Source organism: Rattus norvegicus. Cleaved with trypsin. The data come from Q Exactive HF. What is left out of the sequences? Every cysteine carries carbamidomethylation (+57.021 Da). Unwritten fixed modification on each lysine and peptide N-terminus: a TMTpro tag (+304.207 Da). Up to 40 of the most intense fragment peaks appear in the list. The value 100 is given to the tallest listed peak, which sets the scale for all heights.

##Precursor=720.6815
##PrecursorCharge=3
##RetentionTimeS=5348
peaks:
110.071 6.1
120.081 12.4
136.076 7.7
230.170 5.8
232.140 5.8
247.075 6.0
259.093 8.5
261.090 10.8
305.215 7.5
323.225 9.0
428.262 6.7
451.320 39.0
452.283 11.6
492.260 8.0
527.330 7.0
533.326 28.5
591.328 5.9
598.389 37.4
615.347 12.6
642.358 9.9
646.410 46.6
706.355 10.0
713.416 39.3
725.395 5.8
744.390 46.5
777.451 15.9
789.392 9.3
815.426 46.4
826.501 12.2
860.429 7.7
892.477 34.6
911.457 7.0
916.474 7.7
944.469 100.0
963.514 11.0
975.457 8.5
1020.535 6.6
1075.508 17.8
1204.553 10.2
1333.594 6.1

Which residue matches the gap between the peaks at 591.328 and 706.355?
It works out to 115.027, which fits aspartate (D) (residue mass 115.027).

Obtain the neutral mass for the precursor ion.
2159.023 Da. Working: subtract the proton mass 1.00728 from the m/z, then multiply by 3.

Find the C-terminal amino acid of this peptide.
R (arginine).

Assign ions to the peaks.
| m/z | ion |
|---|---|
| 232.140 | y2 |
| 305.215 | cleaved tag |
| 428.262 | y4-CH4SO |
| 492.260 | y4 |
| 527.330 | y5-CH4SO |
| 533.326 | b2 |
| 591.328 | y5 |
| 642.358 | y6-CH4SO |
| 646.410 | b3 |
| 706.355 | y6 |
| 777.451 | b4 |
| 789.392 | y7-CH4SO |
| 860.429 | y8-CH4SO |
| 892.477 | b5 |
| 963.514 | b6 |
| 975.457 | y9-CH4SO |
| 1020.535 | b7 |

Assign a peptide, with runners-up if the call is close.
LDLMDAGTDAM[Oxidation]DVLM[Oxidation]GR 99%
Looks chimeric with: FYEAEMEELDFK (3+, m/z 720.37): y1 451.320, y2 598.389, b2 615.347, y3 713.416, b3 744.390, b4 815.426, y4 826.501, b5 944.469, b6 1075.508, b7 1204.553, b8 1333.594